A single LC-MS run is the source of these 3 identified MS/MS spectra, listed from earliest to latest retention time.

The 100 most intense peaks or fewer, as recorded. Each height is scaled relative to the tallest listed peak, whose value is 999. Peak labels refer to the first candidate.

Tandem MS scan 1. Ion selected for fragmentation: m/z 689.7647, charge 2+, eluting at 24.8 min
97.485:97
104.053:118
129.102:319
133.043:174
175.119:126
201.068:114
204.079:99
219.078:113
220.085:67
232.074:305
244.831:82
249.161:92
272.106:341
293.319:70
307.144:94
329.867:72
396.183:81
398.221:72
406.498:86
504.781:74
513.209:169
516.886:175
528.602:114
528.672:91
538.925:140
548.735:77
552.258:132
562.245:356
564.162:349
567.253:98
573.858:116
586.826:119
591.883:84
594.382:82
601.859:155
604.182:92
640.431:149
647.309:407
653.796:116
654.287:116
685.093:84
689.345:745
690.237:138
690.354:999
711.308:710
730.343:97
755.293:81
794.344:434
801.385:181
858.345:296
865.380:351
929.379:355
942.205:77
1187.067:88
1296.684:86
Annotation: 104.053 [immonium M], 133.043 [immonium C(cam)], 175.119 [y(1)], 201.068 [b(2)-H2O], 219.078 [b(2)], 272.106 [b(3)-H2O], 567.253 [y(5)], 647.309 [y(7)-CH4SO], 654.287 [y(6)], 711.308 [y(7)], 794.344 [y(8)-CH4SO], 858.345 [y(8)], 865.380 [y(9)-CH4SO], 929.379 [y(9)]
Hits:
  MSAC(+57.02)AM(+15.99)GSSTM(+15.99)GR (prob. 0.99)
PTMs: carbamidomethylation on C4, oxidation on M6 and oxidation on M11; Protein: Lamina-associated polypeptide 2, isoforms alpha/zeta (Tmpo, Q61033); Neutral mass: 1377.515 Da; Order not fixed by the main ion series: M1-S2, A3-C4, S9-G12

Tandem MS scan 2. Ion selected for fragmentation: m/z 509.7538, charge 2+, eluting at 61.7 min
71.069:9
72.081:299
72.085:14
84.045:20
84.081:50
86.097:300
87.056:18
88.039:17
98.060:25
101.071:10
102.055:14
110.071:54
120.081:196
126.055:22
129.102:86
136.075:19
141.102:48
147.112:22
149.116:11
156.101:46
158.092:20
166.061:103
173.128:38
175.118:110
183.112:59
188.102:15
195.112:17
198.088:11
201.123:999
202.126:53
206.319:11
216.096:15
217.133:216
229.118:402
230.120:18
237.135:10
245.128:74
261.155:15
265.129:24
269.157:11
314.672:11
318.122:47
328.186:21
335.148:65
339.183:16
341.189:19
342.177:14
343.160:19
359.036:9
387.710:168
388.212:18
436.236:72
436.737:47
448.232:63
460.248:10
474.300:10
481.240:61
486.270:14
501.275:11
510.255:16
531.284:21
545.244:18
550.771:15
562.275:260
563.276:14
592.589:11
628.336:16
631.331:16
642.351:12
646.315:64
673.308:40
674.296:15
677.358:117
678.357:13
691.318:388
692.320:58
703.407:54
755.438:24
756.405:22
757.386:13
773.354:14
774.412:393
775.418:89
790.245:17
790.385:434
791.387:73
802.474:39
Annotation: 72.081 [immonium V], 84.045 [immonium E-H2O], 86.097 [immonium L/I], 87.056 [immonium N], 88.039 [a(1)], 102.055 [immonium E], 158.092 [y(1)-NH3], 175.118 [y(1)], 201.123 [a(2)], 202.126 [a(2) 13C], 229.118 [b(2)], 230.120 [b(2) 13C], 318.122 [y(2)-NH3], 328.186 [b(3)], 335.148 [y(2)], 343.160 [internal VEN], 448.232 [y(3)], 545.244 [y(4)-NH3], 562.275 [y(4)], 563.276 [y(4) 13C], 673.308 [y(5)-H2O], 674.296 [y(5)-NH3], 691.318 [y(5)], 692.320 [y(5) 13C], 773.354 [y(6)-NH3], 790.385 [y(6)], 791.387 [y(6) 13C]
Hits:
  DIVENIC(+57.02)R (prob. 0.99)
PTMs: carbamidomethylation on C7; Protein: Lamina-associated polypeptide 2, isoforms alpha/zeta (Tmpo, Q61033); Neutral mass: 1017.493 Da; Order not fixed by the main ion series: D1-I2
Further peaks fit a co-eluting peptide: ASKPM(+15.99)KPAASDLPVPAEGVR, 4+, precursor 510.03. Ions: 460.248 [y(4)], 531.284 [y(5)], 628.336 [y(6)], 756.405 [b(7)]

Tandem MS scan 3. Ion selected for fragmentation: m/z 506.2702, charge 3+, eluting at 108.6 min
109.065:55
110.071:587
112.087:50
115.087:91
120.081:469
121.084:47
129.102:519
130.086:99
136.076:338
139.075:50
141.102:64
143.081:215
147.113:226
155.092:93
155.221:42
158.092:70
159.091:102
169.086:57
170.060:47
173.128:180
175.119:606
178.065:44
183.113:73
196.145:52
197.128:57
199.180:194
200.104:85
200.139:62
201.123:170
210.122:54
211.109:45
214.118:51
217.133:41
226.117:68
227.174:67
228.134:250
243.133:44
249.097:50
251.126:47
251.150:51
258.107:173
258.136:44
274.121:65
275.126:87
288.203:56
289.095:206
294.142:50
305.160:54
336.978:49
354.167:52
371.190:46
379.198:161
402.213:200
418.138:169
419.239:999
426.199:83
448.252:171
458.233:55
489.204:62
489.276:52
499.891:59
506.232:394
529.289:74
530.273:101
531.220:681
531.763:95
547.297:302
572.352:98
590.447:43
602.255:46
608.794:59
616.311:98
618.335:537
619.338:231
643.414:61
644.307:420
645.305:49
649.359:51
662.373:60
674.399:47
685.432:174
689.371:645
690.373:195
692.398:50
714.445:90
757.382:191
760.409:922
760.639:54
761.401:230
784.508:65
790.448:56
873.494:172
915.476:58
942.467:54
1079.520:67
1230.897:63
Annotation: 112.087 [immonium R-NH3], 115.087 [internal AA-CO], 120.081 [immonium F], 121.084 [immonium F 13C], 143.081 [internal AA], 158.092 [y(1)-NH3], 175.119 [y(1)], 199.180 [internal LI-CO], 200.104 [internal AQ], 210.122 [y(3)++], 214.118 [internal AAA], 226.117 [internal QP], 227.174 [internal LI], 243.133 [internal EL], 258.107 [internal QE], 274.121 [b(2)], 289.095 [internal C(+57.02)Q], 305.160 [y(2)-NH3], 371.190 [internal QEL], 402.213 [y(3)-NH3], 418.138 [internal C(+57.02)QE], 419.239 [y(3)], 529.289 [y(4)-H2O], 530.273 [y(4)-NH3], 531.220 [b(4)], 547.297 [y(4)], 616.311 [a(5)], 618.335 [y(5)], 619.338 [y(5) 13C], 644.307 [b(5)], 645.305 [b(5) 13C], 689.371 [y(6)], 690.373 [y(6) 13C], 760.409 [y(7)], 873.494 [y(8)]
Hits:
  IC(+57.02)QELIAAAQPFR (prob. 0.99)
PTMs: carbamidomethylation on C2; Protein: Threonine--tRNA ligase, mitochondrial (Tars2, Q3UQ84); Neutral mass: 1515.789 Da; Order not fixed by the main ion series: I1-C2, Q3-E4, P11-F12

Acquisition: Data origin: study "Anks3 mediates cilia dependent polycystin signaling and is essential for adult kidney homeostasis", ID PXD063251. Sample origin: Mus musculus. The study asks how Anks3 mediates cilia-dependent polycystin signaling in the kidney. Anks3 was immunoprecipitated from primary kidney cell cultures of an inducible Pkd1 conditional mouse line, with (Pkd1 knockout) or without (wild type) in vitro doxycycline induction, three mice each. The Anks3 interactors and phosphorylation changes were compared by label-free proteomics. Experimental condition: strain: Pkd1 flox/flox; Pax8rtTA; TetOCre; material: primary kidney cell culture; extract: anti-Anks3 immunoprecipitate, 75 kDa gel band. Proteins were digested with trypsin. The instrument in this experiment was Q Exactive Plus.